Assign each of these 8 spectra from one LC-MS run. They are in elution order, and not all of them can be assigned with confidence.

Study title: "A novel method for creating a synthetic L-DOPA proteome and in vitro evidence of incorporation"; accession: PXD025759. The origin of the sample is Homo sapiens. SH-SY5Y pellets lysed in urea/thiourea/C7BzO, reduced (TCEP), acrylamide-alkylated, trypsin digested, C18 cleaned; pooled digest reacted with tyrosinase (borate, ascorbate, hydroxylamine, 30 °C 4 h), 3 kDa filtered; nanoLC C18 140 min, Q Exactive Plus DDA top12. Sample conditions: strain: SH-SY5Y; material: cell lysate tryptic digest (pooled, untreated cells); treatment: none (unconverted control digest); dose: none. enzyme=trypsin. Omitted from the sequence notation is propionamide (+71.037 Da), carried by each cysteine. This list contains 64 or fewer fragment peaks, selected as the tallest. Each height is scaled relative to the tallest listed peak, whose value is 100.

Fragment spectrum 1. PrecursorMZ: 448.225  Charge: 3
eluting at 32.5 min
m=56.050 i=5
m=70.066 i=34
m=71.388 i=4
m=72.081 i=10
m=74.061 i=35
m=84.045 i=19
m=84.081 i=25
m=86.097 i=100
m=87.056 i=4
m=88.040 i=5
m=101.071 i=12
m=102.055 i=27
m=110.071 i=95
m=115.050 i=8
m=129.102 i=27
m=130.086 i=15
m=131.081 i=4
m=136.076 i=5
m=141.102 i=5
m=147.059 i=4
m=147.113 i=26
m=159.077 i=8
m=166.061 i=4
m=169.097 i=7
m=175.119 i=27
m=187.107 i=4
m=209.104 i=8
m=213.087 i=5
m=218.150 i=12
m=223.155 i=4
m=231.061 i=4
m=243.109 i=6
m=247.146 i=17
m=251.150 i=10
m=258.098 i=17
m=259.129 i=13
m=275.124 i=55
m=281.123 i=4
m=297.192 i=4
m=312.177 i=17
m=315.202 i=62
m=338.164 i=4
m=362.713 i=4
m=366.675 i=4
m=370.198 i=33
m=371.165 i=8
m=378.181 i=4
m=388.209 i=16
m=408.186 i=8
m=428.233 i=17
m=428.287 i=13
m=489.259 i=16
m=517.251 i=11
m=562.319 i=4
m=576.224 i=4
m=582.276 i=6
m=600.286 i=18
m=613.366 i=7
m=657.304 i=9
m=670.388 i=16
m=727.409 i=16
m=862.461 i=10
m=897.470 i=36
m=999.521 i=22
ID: DDLHAGTALHHR (confidence 99%)
Matched intensity: 31% | Source protein: POU domain, class 3, transcription factor 3 (POU3F3, P20264) | Observed mass: 1341.653 Da
Peak annotations: immonium L/I at 86.10, immonium H at 110.07, immonium T at 74.06, y1 at 175.12, y9 at 999.52, y2 at 312.18, y8 at 862.46, a1 at 88.04, y4 at 562.32, b2 at 231.06
Probable co-eluting peptide: HHIETGGGQLPAK, 3+, precursor 448.91. Ions: y1 at 147.11, y2 at 218.15, b2 at 275.12, y3 at 315.20, b3 at 388.21, y4 at 428.29, b4 at 517.25, y6 at 613.37, y7 at 670.39, y8 at 727.41

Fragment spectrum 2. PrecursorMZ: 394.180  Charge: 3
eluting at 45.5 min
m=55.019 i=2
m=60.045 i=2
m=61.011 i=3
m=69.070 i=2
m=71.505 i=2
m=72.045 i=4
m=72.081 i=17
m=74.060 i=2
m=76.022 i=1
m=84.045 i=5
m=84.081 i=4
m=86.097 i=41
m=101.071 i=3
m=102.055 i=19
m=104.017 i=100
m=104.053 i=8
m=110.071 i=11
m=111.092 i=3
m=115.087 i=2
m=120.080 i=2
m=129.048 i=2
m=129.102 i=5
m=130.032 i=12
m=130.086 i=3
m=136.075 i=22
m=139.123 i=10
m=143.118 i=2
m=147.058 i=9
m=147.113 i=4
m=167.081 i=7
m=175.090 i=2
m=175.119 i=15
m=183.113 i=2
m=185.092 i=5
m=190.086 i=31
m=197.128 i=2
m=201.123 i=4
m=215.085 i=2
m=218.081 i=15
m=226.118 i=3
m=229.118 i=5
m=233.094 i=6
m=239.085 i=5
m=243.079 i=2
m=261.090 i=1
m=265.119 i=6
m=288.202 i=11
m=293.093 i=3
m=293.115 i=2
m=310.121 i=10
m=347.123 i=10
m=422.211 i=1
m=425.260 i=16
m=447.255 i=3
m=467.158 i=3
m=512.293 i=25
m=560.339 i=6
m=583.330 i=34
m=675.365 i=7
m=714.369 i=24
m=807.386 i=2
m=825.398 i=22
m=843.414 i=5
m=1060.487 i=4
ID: CYEMASHLR (confidence 99%)
Matched intensity: 50% | Source protein: Profilin-1 (PFN1, P07737) | Observed mass: 1179.518 Da
Peak annotations: immonium L/I at 86.10, y5 at 583.33, y4 at 512.29, y6 at 714.37, immonium Y at 136.08, y7-H2O at 825.40, immonium E at 102.06, y3 at 425.26, y1 at 175.12, y2 at 288.20, immonium H at 110.07, a2 at 310.12, a1 at 147.06, immonium M at 104.05, int YE-CO at 265.12, int EM-CO at 233.09, immonium E-H2O at 84.05, y7 at 843.41, b3 at 467.16, int YE at 293.12, int EM-H2O at 243.08, immonium S at 60.05, y7++ at 422.21, int EM at 261.09

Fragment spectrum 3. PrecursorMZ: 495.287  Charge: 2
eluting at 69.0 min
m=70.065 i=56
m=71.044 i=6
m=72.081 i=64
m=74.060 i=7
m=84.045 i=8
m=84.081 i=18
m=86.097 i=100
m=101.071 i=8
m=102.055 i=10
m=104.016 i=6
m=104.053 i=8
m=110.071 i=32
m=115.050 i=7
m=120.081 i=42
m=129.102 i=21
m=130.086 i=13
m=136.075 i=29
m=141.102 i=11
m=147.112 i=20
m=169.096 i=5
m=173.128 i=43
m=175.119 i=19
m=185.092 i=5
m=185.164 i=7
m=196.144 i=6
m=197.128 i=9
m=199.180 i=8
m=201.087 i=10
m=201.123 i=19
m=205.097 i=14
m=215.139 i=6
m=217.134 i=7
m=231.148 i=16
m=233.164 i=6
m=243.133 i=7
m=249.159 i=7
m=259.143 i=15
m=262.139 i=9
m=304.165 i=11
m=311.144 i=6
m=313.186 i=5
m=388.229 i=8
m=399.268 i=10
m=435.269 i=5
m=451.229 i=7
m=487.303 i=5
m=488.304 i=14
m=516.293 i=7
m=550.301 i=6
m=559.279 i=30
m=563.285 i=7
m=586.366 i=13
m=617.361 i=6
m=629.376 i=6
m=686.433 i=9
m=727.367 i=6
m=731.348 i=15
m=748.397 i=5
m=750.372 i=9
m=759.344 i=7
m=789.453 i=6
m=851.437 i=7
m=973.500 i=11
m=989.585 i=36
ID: TVLLGVMEK (confidence 90%)
Matched intensity: 37% | Source protein: UPF0606 protein KIAA1549 (KIAA1549, Q9HCM3) | Observed mass: 988.559 Da
Peak annotations: immonium L/I at 86.10, immonium V at 72.08, a2 at 173.13, y1-H2O at 129.10, y1 at 147.11, b2 at 201.12, immonium K-NH3 at 84.08, y1-NH3 at 130.09, immonium E at 102.06, immonium E-H2O at 84.05, immonium M at 104.05, y5 at 563.29, a1 at 74.06, y7 at 789.45

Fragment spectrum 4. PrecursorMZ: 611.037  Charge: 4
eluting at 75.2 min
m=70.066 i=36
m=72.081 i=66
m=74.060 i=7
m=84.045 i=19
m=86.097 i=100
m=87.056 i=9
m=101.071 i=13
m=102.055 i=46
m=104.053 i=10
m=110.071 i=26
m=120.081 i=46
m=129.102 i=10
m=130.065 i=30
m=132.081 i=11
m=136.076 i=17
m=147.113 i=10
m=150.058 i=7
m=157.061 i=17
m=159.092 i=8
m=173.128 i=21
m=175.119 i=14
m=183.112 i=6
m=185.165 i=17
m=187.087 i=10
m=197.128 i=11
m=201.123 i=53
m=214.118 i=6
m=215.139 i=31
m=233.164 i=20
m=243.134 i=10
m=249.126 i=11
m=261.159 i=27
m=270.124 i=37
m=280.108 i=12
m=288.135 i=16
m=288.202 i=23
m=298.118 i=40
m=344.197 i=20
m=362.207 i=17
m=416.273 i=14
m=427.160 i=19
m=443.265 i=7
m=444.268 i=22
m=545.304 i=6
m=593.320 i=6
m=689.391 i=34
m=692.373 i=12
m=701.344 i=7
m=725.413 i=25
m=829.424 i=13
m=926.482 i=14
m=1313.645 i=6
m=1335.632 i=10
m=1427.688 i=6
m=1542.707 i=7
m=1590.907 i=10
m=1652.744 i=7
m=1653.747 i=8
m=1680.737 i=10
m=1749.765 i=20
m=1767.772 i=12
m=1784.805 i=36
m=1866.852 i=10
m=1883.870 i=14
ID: EWEIVNQDNHYSPHFQEIR (confidence 99%)
Matched intensity: 59% | Source protein: Dopamine beta-hydroxylase (DBH, P09172) | Observed mass: 2440.119 Da
Peak annotations: immonium L/I at 86.10, immonium V at 72.08, immonium F at 120.08, a1 at 102.06, b2-H2O at 298.12, y14 at 1784.81, immonium P at 70.07, int EI-CO at 215.14, immonium H at 110.07, y2 at 288.20, b14 at 1749.77, immonium E-H2O at 84.05, b3-H2O at 427.16, immonium Y at 136.08, a2 at 288.14, y15 at 1883.87, y7 at 926.48, y1 at 175.12, y6 at 829.42, immonium Q at 101.07, y5 at 692.37, y14-NH3 at 1767.77, y15-NH3 at 1866.85, int EI at 243.13, immonium N at 87.06, immonium W at 159.09, y13-NH3 at 1653.75, y13-H2O at 1652.74, y12 at 1542.71, y10 at 1313.65, int VN at 214.12, y4 at 545.30, y11 at 1427.69

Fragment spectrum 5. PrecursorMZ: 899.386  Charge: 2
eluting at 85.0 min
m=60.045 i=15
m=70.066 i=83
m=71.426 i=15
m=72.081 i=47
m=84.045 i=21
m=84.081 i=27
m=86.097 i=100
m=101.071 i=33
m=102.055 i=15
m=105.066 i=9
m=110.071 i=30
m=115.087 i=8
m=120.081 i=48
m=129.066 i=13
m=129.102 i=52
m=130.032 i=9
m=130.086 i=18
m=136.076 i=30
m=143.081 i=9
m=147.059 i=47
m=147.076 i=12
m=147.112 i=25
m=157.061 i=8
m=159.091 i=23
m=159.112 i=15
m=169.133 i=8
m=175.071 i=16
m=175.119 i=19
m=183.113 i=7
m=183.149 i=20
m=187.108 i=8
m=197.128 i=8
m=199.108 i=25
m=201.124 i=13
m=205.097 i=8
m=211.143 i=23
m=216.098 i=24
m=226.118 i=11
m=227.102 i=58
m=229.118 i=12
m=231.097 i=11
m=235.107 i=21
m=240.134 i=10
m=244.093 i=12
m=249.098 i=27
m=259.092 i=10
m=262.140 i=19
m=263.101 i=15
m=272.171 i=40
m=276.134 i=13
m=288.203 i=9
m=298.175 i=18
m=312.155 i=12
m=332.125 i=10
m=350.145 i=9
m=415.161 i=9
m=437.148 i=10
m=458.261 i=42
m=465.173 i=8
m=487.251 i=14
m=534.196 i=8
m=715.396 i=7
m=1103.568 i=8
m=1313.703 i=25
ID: DFCTEWPAALDSDEK (confidence 60%); something unlisted (confidence 40%)
Observed mass: 1796.757 Da
Peak annotations: immonium L/I at 86.10, immonium P at 70.07, y1-H2O at 129.10, immonium F at 120.08, immonium K-NH3 at 84.08, y1 at 147.11, immonium W at 159.09, a2 at 235.11, immonium E-H2O at 84.05, y1-NH3 at 130.09, immonium S at 60.05, b2 at 263.10, immonium E at 102.06, int PAA at 240.13, b3 at 437.15

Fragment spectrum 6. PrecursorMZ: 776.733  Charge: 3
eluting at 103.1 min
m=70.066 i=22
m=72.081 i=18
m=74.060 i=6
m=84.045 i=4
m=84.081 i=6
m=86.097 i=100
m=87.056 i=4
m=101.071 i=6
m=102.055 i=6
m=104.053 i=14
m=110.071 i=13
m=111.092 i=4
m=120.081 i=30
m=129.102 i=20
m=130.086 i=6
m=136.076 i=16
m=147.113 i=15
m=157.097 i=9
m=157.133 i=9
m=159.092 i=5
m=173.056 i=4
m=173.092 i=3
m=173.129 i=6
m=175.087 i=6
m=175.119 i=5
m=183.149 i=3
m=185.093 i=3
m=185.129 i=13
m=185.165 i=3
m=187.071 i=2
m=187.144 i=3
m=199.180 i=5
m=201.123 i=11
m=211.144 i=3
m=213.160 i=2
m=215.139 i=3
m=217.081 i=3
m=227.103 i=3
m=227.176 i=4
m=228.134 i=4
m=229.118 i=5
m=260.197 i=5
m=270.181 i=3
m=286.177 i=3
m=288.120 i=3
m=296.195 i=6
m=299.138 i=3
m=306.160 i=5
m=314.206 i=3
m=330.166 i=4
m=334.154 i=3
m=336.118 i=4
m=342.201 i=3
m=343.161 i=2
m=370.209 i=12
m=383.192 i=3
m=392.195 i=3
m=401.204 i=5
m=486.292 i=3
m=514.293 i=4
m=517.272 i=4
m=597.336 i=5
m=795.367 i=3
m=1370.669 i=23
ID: LATDLLSLMPSLTSGEVAHCAK (confidence 90%)
Matched intensity: 70% | Source protein: FAST kinase domain-containing protein 4 (TBRG4, Q969Z0) | Observed mass: 2327.177 Da
Peak annotations: immonium L/I at 86.10, y13 at 1370.67, immonium P at 70.07, y1-H2O at 129.10, immonium V at 72.08, y1 at 147.11, immonium M at 104.05, b2 at 185.13, immonium H at 110.07, y2-NH3 at 201.12, int PS-CO at 157.10, a2 at 157.13, immonium E at 102.06, y1++ at 74.06, immonium K-NH3 at 84.08, y1-NH3 at 130.09, int LLS-H2O at 296.20, int DL at 229.12, b4 at 401.20, int LL-CO at 199.18, immonium E-H2O at 84.05, int LL at 227.18, int TDL at 330.17, b5 at 514.29, int TD at 217.08, int LLS at 314.21, int PS at 185.09, int LT-CO at 187.14, int ATD at 288.12, int AT at 173.09, y3 at 392.20, int LT at 215.14, a5 at 486.29, b4-H2O at 383.19, int DLL at 342.20, b3 at 286.18, int GE at 187.07

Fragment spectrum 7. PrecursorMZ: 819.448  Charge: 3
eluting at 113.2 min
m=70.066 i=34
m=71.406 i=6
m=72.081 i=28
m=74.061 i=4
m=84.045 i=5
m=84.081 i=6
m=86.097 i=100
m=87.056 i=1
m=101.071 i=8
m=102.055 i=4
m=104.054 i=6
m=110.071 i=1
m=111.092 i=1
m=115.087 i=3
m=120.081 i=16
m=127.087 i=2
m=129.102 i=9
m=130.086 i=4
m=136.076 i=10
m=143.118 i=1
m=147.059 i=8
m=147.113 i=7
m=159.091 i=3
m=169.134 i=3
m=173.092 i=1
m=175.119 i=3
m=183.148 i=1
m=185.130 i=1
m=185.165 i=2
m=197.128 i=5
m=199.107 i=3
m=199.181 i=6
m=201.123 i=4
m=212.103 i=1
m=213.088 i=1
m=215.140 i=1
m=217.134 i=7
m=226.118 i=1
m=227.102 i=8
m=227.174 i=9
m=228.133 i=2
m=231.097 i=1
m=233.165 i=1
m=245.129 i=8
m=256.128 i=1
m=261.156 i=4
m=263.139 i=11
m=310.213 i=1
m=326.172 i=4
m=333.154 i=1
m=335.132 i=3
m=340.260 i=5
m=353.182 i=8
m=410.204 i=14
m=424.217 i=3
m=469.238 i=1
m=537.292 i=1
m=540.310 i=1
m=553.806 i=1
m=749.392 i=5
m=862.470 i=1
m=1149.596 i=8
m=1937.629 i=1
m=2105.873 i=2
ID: ILLLQNDPCLLPEVCLLYNK (confidence 90%)
Matched intensity: 65% | Source protein: Zinc finger CCCH-type antiviral protein 1-like (ZC3HAV1L, Q96H79) | Observed mass: 2455.322 Da
Peak annotations: immonium L/I at 86.10, immonium P at 70.07, immonium V at 72.08, immonium Y at 136.08, y1-H2O at 129.10, b2 at 227.17, immonium Q at 101.07, int PE at 227.10, y9 at 1149.60, y1 at 147.11, a2 at 199.18, immonium K-NH3 at 84.08, immonium E-H2O at 84.05, b3 at 340.26, y1++ at 74.06, y2 at 261.16, int PEV at 326.17, y1-NH3 at 130.09, immonium E at 102.06, int PE-CO at 199.11, y3 at 424.22, int DP at 213.09, immonium N at 87.06

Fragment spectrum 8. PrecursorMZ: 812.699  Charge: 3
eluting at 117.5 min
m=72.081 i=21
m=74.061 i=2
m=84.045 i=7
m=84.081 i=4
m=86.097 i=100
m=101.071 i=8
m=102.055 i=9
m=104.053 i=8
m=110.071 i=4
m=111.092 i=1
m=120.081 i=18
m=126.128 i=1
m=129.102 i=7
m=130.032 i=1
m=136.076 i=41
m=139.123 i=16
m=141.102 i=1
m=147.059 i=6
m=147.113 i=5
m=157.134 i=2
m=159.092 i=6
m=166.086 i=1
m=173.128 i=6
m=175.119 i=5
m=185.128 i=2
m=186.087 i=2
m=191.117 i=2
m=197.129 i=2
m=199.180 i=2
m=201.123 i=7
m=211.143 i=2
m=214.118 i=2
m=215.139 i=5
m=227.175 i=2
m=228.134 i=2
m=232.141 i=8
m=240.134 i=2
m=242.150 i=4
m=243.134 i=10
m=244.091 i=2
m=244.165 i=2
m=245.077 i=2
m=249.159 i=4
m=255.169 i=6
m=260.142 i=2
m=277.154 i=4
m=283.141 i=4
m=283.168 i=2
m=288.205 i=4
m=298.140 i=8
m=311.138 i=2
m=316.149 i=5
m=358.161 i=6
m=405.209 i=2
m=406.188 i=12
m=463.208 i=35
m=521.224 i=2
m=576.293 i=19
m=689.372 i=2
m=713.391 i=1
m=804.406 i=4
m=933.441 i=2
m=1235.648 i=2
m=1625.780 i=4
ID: GQTEHDEGMLEYLEDIIGCGR (confidence 90%)
Matched intensity: 65% | Source protein: Structural maintenance of chromosomes protein 4 (SMC4, Q9NTJ3) | Observed mass: 2435.075 Da
Peak annotations: immonium L/I at 86.10, immonium Y at 136.08, y4 at 463.21, y5 at 576.29, y3 at 406.19, int LE at 243.13, immonium E at 102.06, immonium M at 104.05, immonium Q at 101.07, y2 at 232.14, immonium E-H2O at 84.05, int LED at 358.16, y1 at 175.12, int LE-CO at 215.14, int YL-CO at 249.16, int YL at 277.15, y7 at 804.41, immonium H at 110.07, y6 at 689.37, y8 at 933.44, int DE at 245.08, int II at 227.18, int II-CO at 199.18, int YLED at 521.22, b2 at 186.09, immonium T at 74.06